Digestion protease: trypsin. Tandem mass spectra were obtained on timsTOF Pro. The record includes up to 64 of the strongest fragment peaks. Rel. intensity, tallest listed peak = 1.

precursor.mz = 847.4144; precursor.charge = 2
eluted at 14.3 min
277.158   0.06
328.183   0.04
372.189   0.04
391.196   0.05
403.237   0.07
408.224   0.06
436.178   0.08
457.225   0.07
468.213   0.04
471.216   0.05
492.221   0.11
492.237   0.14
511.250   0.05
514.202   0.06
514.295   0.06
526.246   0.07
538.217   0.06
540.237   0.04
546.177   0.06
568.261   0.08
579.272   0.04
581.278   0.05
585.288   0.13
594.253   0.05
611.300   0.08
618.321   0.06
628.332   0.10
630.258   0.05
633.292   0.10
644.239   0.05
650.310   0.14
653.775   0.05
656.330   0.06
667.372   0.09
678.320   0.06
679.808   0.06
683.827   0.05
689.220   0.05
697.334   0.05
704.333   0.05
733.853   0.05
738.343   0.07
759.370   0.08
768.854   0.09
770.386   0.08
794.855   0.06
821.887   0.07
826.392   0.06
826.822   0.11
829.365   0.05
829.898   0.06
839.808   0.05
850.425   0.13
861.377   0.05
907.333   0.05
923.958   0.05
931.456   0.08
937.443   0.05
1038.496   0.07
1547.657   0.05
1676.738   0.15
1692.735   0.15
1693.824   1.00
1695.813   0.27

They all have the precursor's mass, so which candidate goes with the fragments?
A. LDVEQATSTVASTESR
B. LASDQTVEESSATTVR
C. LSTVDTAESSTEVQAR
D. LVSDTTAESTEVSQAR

Candidate A.

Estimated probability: 0.99
Explained peaks: 1693.824: precursor; 492.237: y4; 650.310: y6; 585.288: b5; 850.425: y8; 628.332: a6; 633.292: y6-NH3; 568.261: b5-NH3; 1038.496: y10; 457.225: b4; 826.392: b8-H2O; 656.330: b6; 391.196: y3; 683.827: y13²⁺; 511.250: y10-NH3²⁺; 937.443: y9; 328.183: b3; 579.272: y5